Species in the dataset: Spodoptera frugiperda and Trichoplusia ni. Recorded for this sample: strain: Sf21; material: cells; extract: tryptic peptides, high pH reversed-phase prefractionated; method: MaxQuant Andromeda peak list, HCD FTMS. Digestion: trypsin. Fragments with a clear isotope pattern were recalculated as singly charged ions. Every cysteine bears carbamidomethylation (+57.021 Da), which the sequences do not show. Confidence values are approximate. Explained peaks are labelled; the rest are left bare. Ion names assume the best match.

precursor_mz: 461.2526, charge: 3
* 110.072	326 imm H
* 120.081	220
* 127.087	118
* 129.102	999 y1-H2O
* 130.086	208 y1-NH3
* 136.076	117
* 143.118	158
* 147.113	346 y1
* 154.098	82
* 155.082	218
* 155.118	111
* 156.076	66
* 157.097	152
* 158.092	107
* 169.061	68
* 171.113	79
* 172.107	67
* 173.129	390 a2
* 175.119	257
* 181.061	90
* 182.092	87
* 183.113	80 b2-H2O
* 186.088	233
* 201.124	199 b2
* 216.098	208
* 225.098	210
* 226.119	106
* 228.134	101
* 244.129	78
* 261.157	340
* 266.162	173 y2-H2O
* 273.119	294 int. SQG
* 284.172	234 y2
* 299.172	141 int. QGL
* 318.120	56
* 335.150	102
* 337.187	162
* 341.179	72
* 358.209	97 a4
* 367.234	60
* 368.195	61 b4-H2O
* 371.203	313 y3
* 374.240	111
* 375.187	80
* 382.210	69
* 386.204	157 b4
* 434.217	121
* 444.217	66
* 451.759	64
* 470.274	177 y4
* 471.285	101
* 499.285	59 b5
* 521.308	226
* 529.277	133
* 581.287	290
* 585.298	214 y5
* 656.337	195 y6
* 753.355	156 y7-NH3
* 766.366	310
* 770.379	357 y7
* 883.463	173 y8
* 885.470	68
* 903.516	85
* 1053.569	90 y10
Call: LSQGLINADVSHK
Posterior probability: 99%
Modifications: none | Monoisotopic mass: 1380.7361 Da | Explained intensity: 50% | Cleavages seen: 11 of 12 | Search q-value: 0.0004 | Measured neutral mass: 1380.736 Da | Specificity: one end was not made by the enzyme